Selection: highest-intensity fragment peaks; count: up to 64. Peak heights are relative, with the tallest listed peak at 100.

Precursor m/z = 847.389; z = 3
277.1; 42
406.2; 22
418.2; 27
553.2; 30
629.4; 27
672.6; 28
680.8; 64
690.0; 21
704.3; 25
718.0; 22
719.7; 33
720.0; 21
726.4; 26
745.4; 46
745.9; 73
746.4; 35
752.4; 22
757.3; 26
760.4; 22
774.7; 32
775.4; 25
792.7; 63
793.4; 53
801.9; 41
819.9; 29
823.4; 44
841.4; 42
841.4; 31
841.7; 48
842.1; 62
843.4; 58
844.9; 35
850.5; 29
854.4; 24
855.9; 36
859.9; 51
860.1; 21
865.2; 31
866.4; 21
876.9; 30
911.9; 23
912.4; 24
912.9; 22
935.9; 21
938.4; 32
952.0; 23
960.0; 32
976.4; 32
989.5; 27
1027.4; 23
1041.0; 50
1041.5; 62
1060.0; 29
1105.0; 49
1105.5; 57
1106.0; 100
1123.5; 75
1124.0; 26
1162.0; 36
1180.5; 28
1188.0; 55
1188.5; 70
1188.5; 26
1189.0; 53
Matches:
1. AFIEQEANEKAEEIDAKAEEEF (confidence 99%)
Cleavages seen: 13 of 21 | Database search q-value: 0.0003 | Observed mass: 2539.145 Da | Termini: one end was not made by the enzyme | Order not fixed by the main ion series: A1-F2, A7-E12, K17-A18
Labelled peaks: 553.2 = y4, 752.4 = y6, 823.4 = y7, 938.4 = y8, 1180.5 = y10, 912.4 = y16 2+, 976.4 = y17 2+, 1041.0 = y18 2+, 1105.5 = y19 2+, 1162.0 = y20 2+, 680.8 = b12 2+, 745.4 = b13 2+, 801.9 = b14 2+, 1123.5 = b20 2+, 1188.5 = b21 2+, 406.2 = y3-H2O, 850.5 = b15-H2O 2+, 841.7 = parent-H2O 3+

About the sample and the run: This sample is of Homo sapiens origin. Retina homogenised, reduced/alkylated, in-solution digestion with trypsin, chymotrypsin or LysC+AspN; Evosep One C18 (30 samples/day), timsTOF Pro 2, positive mode dda-PASEF. Conditions of this sample: material: neural retina; clinical group: healthy (no visual impairment). The digest was prepared with chymotrypsin. Measurements were performed with timsTOF Pro 2 as the instrument. MS2 resolution: low (0.5 m/z tolerance).